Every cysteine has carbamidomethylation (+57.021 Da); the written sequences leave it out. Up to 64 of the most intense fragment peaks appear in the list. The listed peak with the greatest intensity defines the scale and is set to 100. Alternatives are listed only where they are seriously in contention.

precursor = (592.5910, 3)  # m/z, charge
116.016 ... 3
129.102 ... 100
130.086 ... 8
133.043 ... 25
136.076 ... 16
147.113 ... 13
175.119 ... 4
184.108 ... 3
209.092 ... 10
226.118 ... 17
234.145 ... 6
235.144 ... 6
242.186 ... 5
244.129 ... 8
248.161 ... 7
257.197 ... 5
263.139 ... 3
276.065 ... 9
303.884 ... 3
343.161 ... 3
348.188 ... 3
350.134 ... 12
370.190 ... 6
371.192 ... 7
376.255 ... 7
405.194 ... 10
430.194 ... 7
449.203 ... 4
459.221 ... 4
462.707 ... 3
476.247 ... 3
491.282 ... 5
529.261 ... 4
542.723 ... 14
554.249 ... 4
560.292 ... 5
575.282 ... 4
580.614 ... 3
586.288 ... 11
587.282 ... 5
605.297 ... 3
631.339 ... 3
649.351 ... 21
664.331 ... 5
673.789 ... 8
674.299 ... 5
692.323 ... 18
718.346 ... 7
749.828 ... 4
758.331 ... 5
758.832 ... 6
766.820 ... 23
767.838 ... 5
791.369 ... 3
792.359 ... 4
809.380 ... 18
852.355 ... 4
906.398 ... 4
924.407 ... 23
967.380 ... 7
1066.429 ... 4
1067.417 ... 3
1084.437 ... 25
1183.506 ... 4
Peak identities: 147.113: y1, 248.161: y2, 376.255: y3, 491.282: y4, 649.351: y6, 809.380: y7, 405.194: y7²⁺, 924.407: y8, 462.707: y8²⁺, 1084.437: y9, 542.723: y9²⁺, 1183.506: y10, 673.789: y11²⁺, 766.820: y13²⁺, 554.249: y14³⁺, 244.129: b2, 430.194: b4, 692.323: b6, 852.355: b7, 967.380: b8, 129.102: y1-H2O, 130.086: y1-NH3, 631.339: y6-H2O, 791.369: y7-H2O, 792.359: y7-NH3, 906.398: y8-H2O, 1066.429: y9-H2O, 1067.417: y9-NH3, 226.118: b2-H2O, 664.331: a6, 235.144: int YV-CO, 263.139: int YV, 276.065: int CD, 350.134: int GEY, 449.203: int GEYV, 133.043: imm. C(cam), 136.076: imm. Y
What it could be: {"DKGEYVCDCGTDKTK": "very strong, 99%"}
Calculated mass: 1774.7502 Da
Precursor error: +0.5 ppm
Backbone bonds with an ion: 12 of 14
Protein's organism: Homo sapiens
Observed mass: 1774.751 Da
Residues the ladder does not order: G3-E4, G10-T11

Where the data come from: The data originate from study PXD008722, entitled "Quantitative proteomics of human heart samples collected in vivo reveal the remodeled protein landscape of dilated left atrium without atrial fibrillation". Source organism: Homo sapiens. Experimental condition: material: right atrium biopsy; clinical group: mitral valve regurgitation; fraction: 6. For digestion, trypsin was used. Recorded with HCD fragmentation (instrument: Q Exactive).